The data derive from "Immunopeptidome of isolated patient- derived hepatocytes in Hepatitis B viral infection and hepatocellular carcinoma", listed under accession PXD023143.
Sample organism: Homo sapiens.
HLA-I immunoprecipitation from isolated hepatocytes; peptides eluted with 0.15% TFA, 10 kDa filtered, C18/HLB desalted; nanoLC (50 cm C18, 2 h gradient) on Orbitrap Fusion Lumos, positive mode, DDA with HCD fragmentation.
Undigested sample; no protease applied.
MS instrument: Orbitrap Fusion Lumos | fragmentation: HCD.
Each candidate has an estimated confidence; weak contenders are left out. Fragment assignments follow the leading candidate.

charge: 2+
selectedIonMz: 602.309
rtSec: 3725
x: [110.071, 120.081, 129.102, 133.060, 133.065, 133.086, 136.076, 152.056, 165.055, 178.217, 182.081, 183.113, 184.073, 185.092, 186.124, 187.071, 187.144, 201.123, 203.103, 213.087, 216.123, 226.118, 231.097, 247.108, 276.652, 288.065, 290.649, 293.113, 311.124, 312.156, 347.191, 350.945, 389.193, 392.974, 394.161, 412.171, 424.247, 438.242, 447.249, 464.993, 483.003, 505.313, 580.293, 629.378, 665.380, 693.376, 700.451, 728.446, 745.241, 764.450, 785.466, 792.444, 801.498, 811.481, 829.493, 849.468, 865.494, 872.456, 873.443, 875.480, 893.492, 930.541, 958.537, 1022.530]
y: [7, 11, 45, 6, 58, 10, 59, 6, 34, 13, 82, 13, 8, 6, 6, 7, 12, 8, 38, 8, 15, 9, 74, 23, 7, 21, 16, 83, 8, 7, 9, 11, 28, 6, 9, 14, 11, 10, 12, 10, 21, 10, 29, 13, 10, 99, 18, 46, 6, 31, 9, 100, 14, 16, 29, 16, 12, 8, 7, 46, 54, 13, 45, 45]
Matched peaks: [(182.081, "y1 +Y"), (311.124, "y2 +E"), (412.171, "y3 +T"), (580.293, "b4"), (290.649, "b4++"), (693.376, "b5 +L"), (347.191, "b5++"), (792.444, "b6 +V"), (893.492, "b7 +T"), (447.249, "b7++"), (1022.530, "b8 +E"), (293.113, "y2-H2O"), (394.161, "y3-H2O"), (629.378, "b5-CH4SO"), (728.446, "b6-CH4SO"), (829.493, "b7-CH4SO"), (875.480, "b7-H2O"), (438.242, "b7-H2O++"), (958.537, "b8-CH4SO"), (665.380, "a5"), (764.450, "a6"), (865.494, "a7"), (183.113, "internal VT-H2O"), (201.123, "internal VT"), (203.103, "internal TE-CO"), (213.087, "internal TE-H2O"), (231.097, "internal TE"), (136.076, "imm(Y)")]
Candidates:
1. RM(ox)IYLVTEY (prob. 99%)
Intensity explained: 66%
Bonds covered: 5 of 8
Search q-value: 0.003
Protein's organism: Homo sapiens
Observed mass: 1202.603 Da
Order not fixed by the main ion series: R1-Y4